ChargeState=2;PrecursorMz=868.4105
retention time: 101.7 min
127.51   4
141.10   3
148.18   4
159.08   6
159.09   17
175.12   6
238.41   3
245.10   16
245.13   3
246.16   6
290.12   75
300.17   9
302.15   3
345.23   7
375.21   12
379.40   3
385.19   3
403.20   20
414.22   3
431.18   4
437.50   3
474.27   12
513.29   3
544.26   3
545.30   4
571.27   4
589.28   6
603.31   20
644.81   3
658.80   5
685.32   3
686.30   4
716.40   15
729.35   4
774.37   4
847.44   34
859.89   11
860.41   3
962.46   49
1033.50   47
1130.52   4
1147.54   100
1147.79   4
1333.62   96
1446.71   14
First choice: TGMLWNADMIEEVAR
Assignment confidence: 0.99
Molecular formula: C74H118N20O24S2; Calculated mass: 1734.8069 Da; Explained intensity: 90%; Cleavages seen: 13 of 14; From protein: Hydroxymethylpyrimidine/phosphomethylpyrimidine kinase (thiD, O31620); Residues: 78-92; Organism: Bacillus subtilis; Observed mass: 1734.806 Da
Fragment ions:
127.51   4 (none)
141.10   3 (none)
148.18   4 (none)
159.08   6 (b2)
159.09   17 (imm. W)
175.12   6 (y1)
238.41   3 (none)
245.10   16 (none)
245.13   3 (int ML)
246.16   6 (y2)
290.12   75 (b3)
300.17   9 (int LW)
302.15   3 (int GML)
345.23   7 (y3)
375.21   12 (a4)
379.40   3 (none)
385.19   3 (b4-H2O)
403.20   20 (b4)
414.22   3 (int LWN)
431.18   4 (none)
437.50   3 (none)
474.27   12 (y4)
513.29   3 (none)
544.26   3 (none)
545.30   4 (none)
571.27   4 (b5-H2O)
589.28   6 (b5)
603.31   20 (y5)
644.81   3 (none)
658.80   5 (y11-NH3(2+))
685.32   3 (none)
686.30   4 (b6-NH3)
716.40   15 (y6)
729.35   4 (none)
774.37   4 (none)
847.44   34 (y7)
859.89   11 (precursor-NH3(2+))
860.41   3 (none)
962.46   49 (y8)
1033.50   47 (y9)
1130.52   4 (y10-NH3)
1147.54   100 (y10)
1147.79   4 (none)
1333.62   96 (y11)
1446.71   14 (y12)

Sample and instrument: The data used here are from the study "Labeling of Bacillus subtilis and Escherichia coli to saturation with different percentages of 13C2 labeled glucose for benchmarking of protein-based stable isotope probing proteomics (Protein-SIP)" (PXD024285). The study's record names Escherichia coli and Bacillus subtilis subsp. subtilis 6051-HGW. The sample: strain: ATCC 6051; material: cells; medium: Bacillus minimal medium with glucose; treatment: glucose-2-13C labeling; dose: 0% 13C2 glucose (natural abundance). The digesting enzyme was trypsin. Fragmentation: HCD; instrument: Q Exactive Plus.